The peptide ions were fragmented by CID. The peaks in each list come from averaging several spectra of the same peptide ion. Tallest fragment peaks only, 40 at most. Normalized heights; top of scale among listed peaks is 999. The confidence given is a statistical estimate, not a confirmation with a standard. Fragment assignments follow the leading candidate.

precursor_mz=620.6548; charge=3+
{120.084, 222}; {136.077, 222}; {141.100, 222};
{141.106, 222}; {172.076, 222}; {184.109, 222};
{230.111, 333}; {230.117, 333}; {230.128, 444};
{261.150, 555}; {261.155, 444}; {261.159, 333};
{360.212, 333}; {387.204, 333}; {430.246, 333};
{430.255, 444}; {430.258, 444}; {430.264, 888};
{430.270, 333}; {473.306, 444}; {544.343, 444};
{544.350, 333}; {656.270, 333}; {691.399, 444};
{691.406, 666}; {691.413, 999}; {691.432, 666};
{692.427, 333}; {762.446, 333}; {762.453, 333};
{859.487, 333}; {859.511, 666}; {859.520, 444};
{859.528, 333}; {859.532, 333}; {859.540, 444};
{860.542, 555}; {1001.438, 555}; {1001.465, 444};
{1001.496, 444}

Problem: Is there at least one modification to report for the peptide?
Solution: No.

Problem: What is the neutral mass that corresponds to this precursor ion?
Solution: It is 1858.943 Da, since (m/z − 1.00728) × 3 gives that value.

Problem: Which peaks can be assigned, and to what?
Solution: 261.16 is y2 +NK, 473.31 is y4 +LV, 544.34 is y5 +A, 691.41 is y6 +F, 762.45 is y7 +A, 859.51 is y8 +P, 430.26 is y8++, 230.11 is b2 +TQ, 1001.47 is b9, 387.20 is int. PAFA, 692.43 is y6 isotope

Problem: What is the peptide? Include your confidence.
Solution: TQVKDEEGNPAFALVNK
Probability: 99%
Alternatives: none found

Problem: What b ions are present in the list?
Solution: b2 and b9.

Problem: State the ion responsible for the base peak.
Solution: The signal at m/z 691.413 is annotated y6: the last 6 residues (FALVNK), charge 1+.

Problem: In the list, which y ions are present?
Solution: y2, y4, y5, y6, y7 and y8.

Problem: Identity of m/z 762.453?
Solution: For m/z 762.453, the assignment is y7: the last 7 residues (AFALVNK), charge 1+.